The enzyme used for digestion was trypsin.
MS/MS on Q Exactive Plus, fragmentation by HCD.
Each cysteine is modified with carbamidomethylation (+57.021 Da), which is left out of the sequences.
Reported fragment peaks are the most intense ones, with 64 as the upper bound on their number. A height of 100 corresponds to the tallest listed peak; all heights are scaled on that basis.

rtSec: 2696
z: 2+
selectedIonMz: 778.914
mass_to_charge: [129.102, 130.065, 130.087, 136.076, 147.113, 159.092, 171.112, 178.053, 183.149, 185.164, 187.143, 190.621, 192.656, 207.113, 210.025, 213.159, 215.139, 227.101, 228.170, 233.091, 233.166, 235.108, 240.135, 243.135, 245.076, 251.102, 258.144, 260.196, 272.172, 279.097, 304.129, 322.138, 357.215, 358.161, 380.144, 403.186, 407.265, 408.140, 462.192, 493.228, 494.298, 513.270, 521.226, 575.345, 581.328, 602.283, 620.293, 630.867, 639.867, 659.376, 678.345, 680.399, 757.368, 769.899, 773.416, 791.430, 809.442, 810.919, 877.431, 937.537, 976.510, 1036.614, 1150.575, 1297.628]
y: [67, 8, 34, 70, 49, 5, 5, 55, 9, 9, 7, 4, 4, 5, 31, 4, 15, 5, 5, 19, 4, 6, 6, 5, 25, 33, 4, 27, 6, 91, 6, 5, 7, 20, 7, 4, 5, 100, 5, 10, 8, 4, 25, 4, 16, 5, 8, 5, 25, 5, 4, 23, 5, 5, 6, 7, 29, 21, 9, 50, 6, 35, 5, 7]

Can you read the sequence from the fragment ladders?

Precursor (2+) at m/z 778.914: neutral mass 1555.813 Da.

Reading the y ions from the C-terminus, with water plus a proton (19.018) as the start:
y1 147.113: +128.095 = K
y2 260.196: +113.083 = L/I
y3 407.265: +147.069 = F
y4 494.298: +87.033 = S
y5 581.328: +87.030 = S
y6 680.399: +99.071 = V
y7 809.442: +129.043 = E
y8 937.537: +128.095 = K
y9 1036.614: +99.077 = V
Beyond the last y ion, up to the whole peptide (MH+): 520.21 = a gap of unknown composition

b-ion series, N-terminus onward, starting at 1.007 (a proton):
b2 279.097: +278.090 = possibly D + Y, or F + M, or M + M(+15.99)
b3 408.140: +129.043 = E
b4 521.226: +113.086 = L/I
b5 620.293: +99.067 = V
b7 877.431: +257.138 = possibly E + K, or R + T
b8 976.510: +99.079 = V
b10 1150.575: +174.065 = maybe S + S
b11 1297.628: +147.053 = F
Step from the final b ion to the whole peptide (MH+ - H2O): 241.18 = possibly K + L/I

These singly charged ions give only part of the sequence: {278.090}ELVKEVSSFLK. I and L are not distinguished.

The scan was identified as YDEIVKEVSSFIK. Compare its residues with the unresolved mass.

Gap 278.090 -> YD (278.090)
Peptide mass: 1555.813 Da (calculated).

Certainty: 99%
Assigned peaks: y1 (147.11), y2 (260.20), y3 (407.27), y4 (494.30), y5 (581.33), y6 (680.40), y7 (809.44), y8 (937.54), y9 (1036.61), y10^2 (575.35), y11^2 (639.87), b2 (279.10), b3 (408.14), b4 (521.23), b5 (620.29), b7 (877.43), b8 (976.51), b10 (1150.58), b11 (1297.63), y1-H2O (129.10), y1-NH3 (130.09), y7-H2O (791.43), y11-H2O^2 (630.87), b5-H2O (602.28), a2 (251.10), a3 (380.14), a4 (493.23), p-H2O^2 (769.90), int. IV-CO (185.16), int. SF-CO (207.11), int. IV (213.16), int. EI-CO (215.14), int. VK (228.17), int. SF (235.11), int. KE-H2O (240.14), int. EI (243.14), int. DE (245.08), int. KE (258.14), int. SSF-H2O (304.13), int. SSF (322.14), int. VKE (357.22), int. DEI (358.16), int. EVSS (403.19), immonium Y (136.08)